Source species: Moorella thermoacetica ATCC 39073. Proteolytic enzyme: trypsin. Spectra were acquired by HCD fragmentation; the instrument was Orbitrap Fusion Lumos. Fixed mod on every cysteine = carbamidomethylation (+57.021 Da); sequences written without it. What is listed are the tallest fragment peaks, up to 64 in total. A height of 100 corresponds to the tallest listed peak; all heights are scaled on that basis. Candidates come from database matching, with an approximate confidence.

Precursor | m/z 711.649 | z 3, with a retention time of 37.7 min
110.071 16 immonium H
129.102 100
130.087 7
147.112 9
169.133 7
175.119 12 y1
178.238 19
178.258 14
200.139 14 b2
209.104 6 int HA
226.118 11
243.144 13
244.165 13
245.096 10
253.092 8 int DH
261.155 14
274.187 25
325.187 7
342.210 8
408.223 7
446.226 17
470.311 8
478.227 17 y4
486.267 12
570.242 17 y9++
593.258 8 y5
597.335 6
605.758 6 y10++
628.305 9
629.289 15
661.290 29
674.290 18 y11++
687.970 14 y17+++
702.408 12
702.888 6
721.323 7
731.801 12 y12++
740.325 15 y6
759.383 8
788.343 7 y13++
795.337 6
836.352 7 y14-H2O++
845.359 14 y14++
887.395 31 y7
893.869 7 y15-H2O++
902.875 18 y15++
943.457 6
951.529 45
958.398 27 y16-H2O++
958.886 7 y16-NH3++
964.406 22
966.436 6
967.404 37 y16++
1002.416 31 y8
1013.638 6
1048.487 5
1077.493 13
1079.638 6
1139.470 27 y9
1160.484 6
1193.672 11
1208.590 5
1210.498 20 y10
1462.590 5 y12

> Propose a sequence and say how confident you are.
1. AKEN[+0.9840]NIDHAHDFFDESSR 0.90
2. AKENN[+0.9840]IDHAHDFFDESSR 0.10
Positional isomers that this scan does not fully resolve.